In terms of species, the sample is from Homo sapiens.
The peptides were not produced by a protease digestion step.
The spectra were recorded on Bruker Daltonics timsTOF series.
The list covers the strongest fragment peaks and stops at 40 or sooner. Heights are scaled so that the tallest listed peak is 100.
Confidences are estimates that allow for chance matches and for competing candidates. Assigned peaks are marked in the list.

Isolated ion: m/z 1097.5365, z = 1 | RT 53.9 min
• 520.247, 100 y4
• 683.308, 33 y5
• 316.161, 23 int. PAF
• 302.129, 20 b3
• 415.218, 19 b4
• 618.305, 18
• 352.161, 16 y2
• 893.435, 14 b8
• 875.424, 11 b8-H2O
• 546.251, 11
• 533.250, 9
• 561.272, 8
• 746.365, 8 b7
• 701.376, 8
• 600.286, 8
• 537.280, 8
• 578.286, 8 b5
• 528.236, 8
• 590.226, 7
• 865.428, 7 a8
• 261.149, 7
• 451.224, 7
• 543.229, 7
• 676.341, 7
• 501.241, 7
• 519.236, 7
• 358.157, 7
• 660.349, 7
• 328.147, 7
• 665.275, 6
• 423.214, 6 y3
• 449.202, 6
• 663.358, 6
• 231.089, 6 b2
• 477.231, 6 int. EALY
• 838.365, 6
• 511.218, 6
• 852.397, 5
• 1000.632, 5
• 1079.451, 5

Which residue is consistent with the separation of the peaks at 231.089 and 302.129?
The gap amounts to 71.040; the matching residue is alanine (A) at residue mass 71.037.

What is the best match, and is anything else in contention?
TEALYPAFW
Confidence in the match: 90%

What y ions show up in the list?
y2, y3, y4 and y5.

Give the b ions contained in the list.
b2, b3, b4, b5, b7 and b8.

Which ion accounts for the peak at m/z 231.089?
The m/z 231.089 peak is b2, meaning the first 2 residues (TE), charge 1+.